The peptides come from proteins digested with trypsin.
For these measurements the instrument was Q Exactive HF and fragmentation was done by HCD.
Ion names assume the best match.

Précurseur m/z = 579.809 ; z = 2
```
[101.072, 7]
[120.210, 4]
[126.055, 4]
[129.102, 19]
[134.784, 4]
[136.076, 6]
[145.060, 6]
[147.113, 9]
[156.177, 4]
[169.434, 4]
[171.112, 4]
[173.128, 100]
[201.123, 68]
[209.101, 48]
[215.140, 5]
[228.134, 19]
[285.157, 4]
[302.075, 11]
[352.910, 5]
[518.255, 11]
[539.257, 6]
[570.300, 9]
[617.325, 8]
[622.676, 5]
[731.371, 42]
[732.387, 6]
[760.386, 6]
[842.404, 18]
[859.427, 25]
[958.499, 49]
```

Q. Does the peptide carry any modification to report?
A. No, nothing to report.

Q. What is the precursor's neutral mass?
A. 1157.603 Da; that is (m/z − 1.00728) times 2.

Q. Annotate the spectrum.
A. {"y1": 147.113, "y4": 518.255, "y5": 617.325, "y6": 731.371, "y7": 859.427, "y8": 958.499, "b2": 201.123, "y1-H2O": 129.102, "y7-NH3": 842.404, "a2": 173.128, "internal VQ": 228.134, "imm Q": 101.072}

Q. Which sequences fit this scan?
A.
1) TVVQNVNQEK	confident

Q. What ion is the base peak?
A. The peak at m/z 173.128 is the ion a2, which here means the first 2 residues (TV), charge 1+, minus CO.

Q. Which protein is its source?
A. 23S rRNA (Uracil-5-)-methyltransferase RumA (BSQ49_01930, A0A3Q8CC92, Liquorilactobacillus hordei), residues 241 to 250.